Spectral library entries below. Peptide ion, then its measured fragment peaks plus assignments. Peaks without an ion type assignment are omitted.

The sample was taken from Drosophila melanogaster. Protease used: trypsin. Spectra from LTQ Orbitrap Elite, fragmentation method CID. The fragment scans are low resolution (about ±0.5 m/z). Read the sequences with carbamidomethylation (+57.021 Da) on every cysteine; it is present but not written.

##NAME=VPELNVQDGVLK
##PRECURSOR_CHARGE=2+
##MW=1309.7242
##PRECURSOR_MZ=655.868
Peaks
260.3; 4 (y2),
326.4; 5 (b3),
416.4; 12 (y4),
513.4; 4 (y5-H2O),
525.5; 5 (a5),
531.3; 18 (y5),
532.4; 3 (y5 isotope),
536.4; 6 (b5-NH3),
553.4; 13 (b5),
554.4; 4 (b5 isotope),
606.5; 100 (y11(2+)),
659.5; 5 (y6),
758.6; 13 (y7),
759.6; 5 (y7 isotope),
763.6; 5 (b7-NH3),
780.5; 7 (b7),
872.6; 26 (y8),
873.7; 11 (y8 isotope),
895.5; 4 (b8),
985.7; 17 (y9),
986.6; 5 (y9 isotope),
1051.6; 6 (b10),
1097.7; 4 (y10-NH3),
1114.7; 13 (y10),
1115.7; 5 (y10 isotope)
END
Est. probability: 99%

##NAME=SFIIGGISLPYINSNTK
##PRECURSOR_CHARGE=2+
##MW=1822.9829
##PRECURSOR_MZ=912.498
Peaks
348.3; 9 (b3),
449.3; 12 (y4),
500.4; 10 (b5-H2O),
557.4; 7 (b6-H2O),
563.4; 8 (y5),
575.5; 14 (b6),
670.5; 5 (b7-H2O),
676.6; 16 (y6),
677.5; 6 (y6 isotope),
757.5; 25 (b8-H2O),
870.8; 12 (b9-H2O),
936.8; 100 (y8),
1049.7; 19 (y9),
1136.7; 32 (y10),
1148.9; 10 (b11),
1363.9; 5 (y13),
1446.0; 5 (b14-NH3)
END
Est. probability: 99%

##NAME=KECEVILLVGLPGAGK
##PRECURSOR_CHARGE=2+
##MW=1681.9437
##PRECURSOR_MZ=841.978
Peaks
411.3; 26 (y5-H2O),
429.4; 100 (y5),
430.3; 14 (y5 isotope),
542.4; 9 (y6),
599.4; 47 (y7),
600.4; 9 (y7 isotope),
629.3; 9 (b5-NH3),
646.6; 14 (b5),
698.5; 52 (y8),
699.5; 14 (y8 isotope),
731.4; 13 (a6),
759.6; 32 (b6),
811.7; 55 (y9),
812.7; 15 (y9 isotope),
872.6; 17 (b7),
924.8; 58 (y10),
925.7; 10 (y10 isotope),
985.7; 33 (b8),
986.7; 16 (b8 isotope),
1037.8; 57 (y11),
1038.8; 20 (y11 isotope),
1084.7; 45 (b9),
1136.9; 12 (y12),
1141.8; 10 (b10),
1236.8; 10 (b11-H2O),
1254.8; 39 (b11),
1255.7; 29 (b11 isotope),
1425.9; 20 (y14),
1554.9; 8 (y15)
END
Est. probability: 99%